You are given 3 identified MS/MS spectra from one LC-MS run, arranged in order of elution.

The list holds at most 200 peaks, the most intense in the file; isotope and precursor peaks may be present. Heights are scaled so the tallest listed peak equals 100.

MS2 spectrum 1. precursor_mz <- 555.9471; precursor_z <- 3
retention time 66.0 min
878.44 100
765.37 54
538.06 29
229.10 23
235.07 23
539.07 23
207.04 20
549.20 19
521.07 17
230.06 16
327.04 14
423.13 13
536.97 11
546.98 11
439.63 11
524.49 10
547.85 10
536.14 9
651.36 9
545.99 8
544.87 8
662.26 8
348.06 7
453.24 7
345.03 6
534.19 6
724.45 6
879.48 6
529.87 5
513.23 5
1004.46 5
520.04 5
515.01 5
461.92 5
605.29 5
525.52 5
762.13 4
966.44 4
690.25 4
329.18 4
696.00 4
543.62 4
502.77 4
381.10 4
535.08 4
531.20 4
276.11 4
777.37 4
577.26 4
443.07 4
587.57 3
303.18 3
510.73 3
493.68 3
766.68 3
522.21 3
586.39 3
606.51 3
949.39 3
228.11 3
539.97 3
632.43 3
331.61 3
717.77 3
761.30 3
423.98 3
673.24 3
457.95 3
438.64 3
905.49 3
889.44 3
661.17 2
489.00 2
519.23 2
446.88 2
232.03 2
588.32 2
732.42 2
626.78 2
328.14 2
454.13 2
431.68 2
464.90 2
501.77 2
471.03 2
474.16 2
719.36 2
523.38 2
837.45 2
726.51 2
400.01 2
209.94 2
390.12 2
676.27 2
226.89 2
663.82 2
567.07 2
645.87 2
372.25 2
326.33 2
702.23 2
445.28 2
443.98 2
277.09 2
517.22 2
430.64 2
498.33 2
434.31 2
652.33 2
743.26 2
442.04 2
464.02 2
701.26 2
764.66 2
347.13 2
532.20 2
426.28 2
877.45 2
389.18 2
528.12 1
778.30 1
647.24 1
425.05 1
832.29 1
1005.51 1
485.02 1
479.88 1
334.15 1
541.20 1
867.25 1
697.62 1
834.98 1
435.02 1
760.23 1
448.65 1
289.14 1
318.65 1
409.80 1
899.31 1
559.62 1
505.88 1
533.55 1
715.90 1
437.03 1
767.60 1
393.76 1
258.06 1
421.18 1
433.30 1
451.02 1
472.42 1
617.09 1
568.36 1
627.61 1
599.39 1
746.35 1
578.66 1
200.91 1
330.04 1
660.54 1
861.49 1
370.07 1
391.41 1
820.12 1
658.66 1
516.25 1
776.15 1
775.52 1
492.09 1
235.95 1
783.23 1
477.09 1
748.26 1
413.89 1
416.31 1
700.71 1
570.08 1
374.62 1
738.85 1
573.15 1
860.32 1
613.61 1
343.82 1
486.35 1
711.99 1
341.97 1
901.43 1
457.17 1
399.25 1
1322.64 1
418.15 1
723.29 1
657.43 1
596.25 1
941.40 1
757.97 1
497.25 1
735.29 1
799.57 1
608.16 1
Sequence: FASEVAGVQDLGM(+15.99)LGR, 90%
Modified residues: oxidation on M13
Molecular formula: C71H116N20O24S
Calculated monoisotopic mass: 1664.8192 Da
Marked peaks:
| m/z | ion |
|---|---|
| 232.03 | y2 |
| 327.04 | y3-H2O |
| 345.03 | y3 |
| 453.24 | y8++ |
| 534.19 | b5 |
| 549.20 | y5 |
| 605.29 | b6 |
| 724.45 | y14++ |
| 761.30 | b8 |
| 777.37 | y7 |
| 778.30 | y7 13C |
| 889.44 | b9 |
| 905.49 | y8 |

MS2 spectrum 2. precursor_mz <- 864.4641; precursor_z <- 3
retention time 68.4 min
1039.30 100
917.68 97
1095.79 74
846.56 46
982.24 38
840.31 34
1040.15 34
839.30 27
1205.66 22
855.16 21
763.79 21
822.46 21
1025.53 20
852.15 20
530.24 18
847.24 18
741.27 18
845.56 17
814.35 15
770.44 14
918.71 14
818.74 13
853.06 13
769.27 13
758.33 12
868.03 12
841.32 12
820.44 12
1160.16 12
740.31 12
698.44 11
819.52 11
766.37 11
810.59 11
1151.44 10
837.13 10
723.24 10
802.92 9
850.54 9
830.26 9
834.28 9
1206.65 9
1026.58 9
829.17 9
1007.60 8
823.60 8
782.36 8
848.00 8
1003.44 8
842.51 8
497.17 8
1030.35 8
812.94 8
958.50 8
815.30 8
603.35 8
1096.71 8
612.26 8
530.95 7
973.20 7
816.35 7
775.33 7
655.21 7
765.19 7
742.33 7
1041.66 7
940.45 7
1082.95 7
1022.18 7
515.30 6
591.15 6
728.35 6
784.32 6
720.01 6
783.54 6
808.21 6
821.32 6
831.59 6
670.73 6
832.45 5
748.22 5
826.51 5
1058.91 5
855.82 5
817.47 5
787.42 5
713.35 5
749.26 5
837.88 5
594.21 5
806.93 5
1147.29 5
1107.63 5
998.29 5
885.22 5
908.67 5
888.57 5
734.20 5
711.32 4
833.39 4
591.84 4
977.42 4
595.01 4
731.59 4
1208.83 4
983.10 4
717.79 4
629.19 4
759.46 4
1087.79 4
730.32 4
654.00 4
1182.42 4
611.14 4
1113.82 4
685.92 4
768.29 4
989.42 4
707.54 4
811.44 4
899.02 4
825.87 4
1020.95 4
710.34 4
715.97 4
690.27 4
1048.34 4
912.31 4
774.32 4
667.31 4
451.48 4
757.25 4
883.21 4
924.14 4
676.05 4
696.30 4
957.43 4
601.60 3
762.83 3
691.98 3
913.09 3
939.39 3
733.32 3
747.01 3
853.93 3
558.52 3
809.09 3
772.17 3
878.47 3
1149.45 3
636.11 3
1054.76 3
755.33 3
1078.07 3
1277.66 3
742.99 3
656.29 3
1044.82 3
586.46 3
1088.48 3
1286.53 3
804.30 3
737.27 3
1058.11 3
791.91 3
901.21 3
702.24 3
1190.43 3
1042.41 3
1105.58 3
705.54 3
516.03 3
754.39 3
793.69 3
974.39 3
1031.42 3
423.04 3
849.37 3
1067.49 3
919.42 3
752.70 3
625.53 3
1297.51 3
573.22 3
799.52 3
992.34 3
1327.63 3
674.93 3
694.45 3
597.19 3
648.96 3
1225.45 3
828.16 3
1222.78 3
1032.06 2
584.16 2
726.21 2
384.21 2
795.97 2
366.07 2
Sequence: GAGSELNEVPNQTLRPVALDLIER, 99%
Modified residues: none
Molecular formula: C111H187N33O38
Calculated monoisotopic mass: 2590.3715 Da
Marked peaks:
| m/z | ion |
|---|---|
| 530.24 | y4 |
| 629.19 | b7 |
| 698.44 | y12++ |
| 740.31 | b8-H2O or y6-H2O |
| 741.27 | b8-NH3 or y6-NH3 |
| 758.33 | y6 or b8 |
| 802.92 | y21+++ |
| 810.59 | y14-H2O++ |
| 839.30 | b9-H2O |
| 840.31 | b9-NH3 |
| 841.32 | b9-NH3 13C |
| 845.56 | y23+++ |
| 868.03 | y15++ |
| 917.68 | y16++ or b18++ |
| 982.24 | y17++ |
| 1007.60 | y9-H2O |
| 1025.53 | y9 |
| 1026.58 | y9 13C |
| 1039.30 | y18++ |
| 1095.79 | y19++ |
| 1160.16 | y20++ |
| 1297.51 | b13 |

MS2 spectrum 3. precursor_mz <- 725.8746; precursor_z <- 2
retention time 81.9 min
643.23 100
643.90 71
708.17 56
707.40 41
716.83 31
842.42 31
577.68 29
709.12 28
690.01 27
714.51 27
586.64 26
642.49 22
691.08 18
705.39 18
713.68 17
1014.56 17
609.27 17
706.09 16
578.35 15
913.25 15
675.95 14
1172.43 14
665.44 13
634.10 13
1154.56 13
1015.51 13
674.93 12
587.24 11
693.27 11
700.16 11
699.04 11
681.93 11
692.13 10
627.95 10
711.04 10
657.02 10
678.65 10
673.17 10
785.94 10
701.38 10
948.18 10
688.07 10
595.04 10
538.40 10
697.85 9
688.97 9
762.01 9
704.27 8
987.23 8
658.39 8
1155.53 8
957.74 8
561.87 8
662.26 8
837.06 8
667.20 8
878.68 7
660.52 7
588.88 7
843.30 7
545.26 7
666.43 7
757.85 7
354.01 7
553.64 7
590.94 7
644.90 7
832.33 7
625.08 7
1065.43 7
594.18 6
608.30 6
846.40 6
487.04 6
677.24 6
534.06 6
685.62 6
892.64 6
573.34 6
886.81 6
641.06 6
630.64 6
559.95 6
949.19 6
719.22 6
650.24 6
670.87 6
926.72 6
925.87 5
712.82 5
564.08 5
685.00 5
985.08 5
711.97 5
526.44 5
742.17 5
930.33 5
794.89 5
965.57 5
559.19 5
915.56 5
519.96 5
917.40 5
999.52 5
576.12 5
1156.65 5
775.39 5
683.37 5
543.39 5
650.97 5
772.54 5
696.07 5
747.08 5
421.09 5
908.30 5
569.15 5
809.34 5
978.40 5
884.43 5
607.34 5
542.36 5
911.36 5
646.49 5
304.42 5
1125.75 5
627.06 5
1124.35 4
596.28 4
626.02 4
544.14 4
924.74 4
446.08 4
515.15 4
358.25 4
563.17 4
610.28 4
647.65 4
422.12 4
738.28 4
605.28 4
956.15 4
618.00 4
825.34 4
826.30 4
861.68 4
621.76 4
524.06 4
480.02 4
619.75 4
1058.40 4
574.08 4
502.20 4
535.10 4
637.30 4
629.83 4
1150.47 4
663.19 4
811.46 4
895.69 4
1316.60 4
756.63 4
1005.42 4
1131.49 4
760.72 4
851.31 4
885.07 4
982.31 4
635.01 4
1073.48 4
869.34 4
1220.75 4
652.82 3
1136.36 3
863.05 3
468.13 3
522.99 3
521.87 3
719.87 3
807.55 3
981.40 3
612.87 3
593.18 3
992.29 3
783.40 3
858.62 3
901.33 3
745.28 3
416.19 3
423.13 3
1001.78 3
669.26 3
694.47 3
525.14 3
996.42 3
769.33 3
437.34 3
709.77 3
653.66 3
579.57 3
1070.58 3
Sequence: QVVSEVAEATSALF, 90%
Modified residues: none
Molecular formula: C64H103N15O23
Calculated monoisotopic mass: 1449.7351 Da
Marked peaks:
| m/z | ion |
|---|---|
| 538.40 | y5 |
| 609.27 | y6 |
| 610.28 | y6 13C |
| 642.49 | b6 |
| 716.83 | precursor-H2O++ |
| 842.42 | b8 |
| 843.30 | b8 13C |
| 1014.56 | b10 |
| 1015.51 | b10 13C |
| 1154.56 | b12-H2O |
| 1172.43 | b12 |

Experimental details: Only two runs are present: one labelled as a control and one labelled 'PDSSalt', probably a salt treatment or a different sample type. The protein sample was treated with trypsin for digestion. The data were collected using CID fragmentation. Fragment m/z values are accurate only to about 0.5.